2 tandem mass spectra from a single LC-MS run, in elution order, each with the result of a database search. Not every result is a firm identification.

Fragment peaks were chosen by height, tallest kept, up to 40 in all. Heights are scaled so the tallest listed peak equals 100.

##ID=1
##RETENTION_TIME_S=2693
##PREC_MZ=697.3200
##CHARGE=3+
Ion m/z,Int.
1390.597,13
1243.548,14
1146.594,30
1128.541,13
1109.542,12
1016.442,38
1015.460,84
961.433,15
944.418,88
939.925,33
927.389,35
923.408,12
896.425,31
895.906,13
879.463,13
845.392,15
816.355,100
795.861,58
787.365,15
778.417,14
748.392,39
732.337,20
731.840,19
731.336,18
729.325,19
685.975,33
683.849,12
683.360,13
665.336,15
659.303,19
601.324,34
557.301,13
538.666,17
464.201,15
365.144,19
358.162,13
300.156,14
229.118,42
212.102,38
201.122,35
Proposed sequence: NPSTVEAFDLAQSNSEHSR selected as M+1
Reliability: medium, 75%
Close rivals: N(+0.98)PSTVEAFDLAQSNSEHSR [very low, 15%]
Neutral mass: 2088.938 Da (M+1 peak)
Assignments (best match): 729.325 y6, 816.355 y7, 944.418 y8, 1015.460 y9, 1128.541 y10, 1243.548 y11, 731.336 y13^2, 795.861 y14^2, 845.392 y15^2, 895.906 y16^2, 212.102 b2, 961.433 b9, 927.389 y8-NH3, 464.201 y8-NH3^2, 201.122 internal-TV, 229.118 internal-VE, 300.156 internal-VEA, 731.840 y13^2+i, 732.337 y13^2+2i

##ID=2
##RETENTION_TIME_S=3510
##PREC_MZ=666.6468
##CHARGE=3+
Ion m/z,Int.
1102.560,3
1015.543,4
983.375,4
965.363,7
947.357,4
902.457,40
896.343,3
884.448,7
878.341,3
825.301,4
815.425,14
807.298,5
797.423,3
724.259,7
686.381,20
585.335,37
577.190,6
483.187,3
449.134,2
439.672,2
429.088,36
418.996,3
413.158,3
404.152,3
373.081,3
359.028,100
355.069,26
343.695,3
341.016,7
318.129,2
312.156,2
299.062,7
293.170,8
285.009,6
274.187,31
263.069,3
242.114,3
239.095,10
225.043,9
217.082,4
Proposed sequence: ADM(+15.99)DQFTASISETPVDVR
Reliability: high, 99%
Neutral mass: 1996.919 Da
Assignments: 274.187 y2, 585.335 y5, 293.170 y5^2, 686.381 y6, 343.695 y6^2, 815.425 y7, 902.457 y8, 1015.543 y9, 1102.560 y10, 449.134 b4, 577.190 b5, 724.259 b6, 825.301 b7, 896.343 b8, 983.375 b9, 884.448 y8-H2O, 807.298 b7-H2O, 878.341 b8-H2O, 965.363 b9-H2O, 217.082 internal-SE, 263.069 internal-DM(+15.99), 312.156 internal-PVD, 318.129 internal-SET

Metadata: The sample comes from Homo sapiens. Recorded for this sample: material: exosomes (extracellular vesicles) from AML blasts; clinical group: acute myeloid leukemia; method: LC-MS/MS, Q Exactive. enzyme=trypsin. Ions fragmented via HCD.